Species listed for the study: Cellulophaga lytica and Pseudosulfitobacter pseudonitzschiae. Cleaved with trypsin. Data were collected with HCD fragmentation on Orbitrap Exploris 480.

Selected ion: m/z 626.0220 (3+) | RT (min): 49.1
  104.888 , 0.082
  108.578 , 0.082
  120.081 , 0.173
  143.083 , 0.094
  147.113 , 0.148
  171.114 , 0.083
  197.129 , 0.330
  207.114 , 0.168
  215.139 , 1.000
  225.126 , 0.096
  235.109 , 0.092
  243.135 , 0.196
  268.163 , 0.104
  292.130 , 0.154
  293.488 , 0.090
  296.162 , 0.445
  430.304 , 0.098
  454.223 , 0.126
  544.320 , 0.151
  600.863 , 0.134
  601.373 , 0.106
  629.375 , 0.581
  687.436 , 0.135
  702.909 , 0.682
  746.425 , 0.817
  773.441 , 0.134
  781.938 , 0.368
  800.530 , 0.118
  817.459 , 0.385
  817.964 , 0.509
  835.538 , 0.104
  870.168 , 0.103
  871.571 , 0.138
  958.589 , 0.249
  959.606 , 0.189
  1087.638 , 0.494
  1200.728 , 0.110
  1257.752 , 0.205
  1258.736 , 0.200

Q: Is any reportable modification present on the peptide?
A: No, none to report.

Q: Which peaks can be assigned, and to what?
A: 120.081: imm. F, 143.083: internal-AA, 147.113: y1, 171.114: internal-GI, 207.114: internal-SF-CO, 215.139: a2, 225.126: b2-H2O, 235.109: internal-SF, 243.135: b2, 292.130: internal-SFG, 296.162: b3-H2O, 430.304: y4, 454.223: b5-H2O, 544.320: y10++, 600.863: y11++, 629.375: y12++, 687.436: y6, 702.909: y13++, 746.425: y14++, 773.441: y15-NH3++, 781.938: y15++, 800.530: y7, 817.459: y16++, 817.964: y16++ M+1, 871.571: y8, 958.589: y9, 1087.638: y10, 1200.728: y11, 1257.752: y12

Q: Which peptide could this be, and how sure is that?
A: EIAASFGIESALKELGLK, probability 0.99

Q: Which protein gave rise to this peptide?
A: aldehyde dehydrogenase (NAD(+)) (Celly_1128, F0RFK8, Cellulophaga lytica), residues 3 to 20.

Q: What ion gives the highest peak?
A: m/z 215.139 is identified as a2, representing the first 2 residues (EI), charge 1+, minus CO.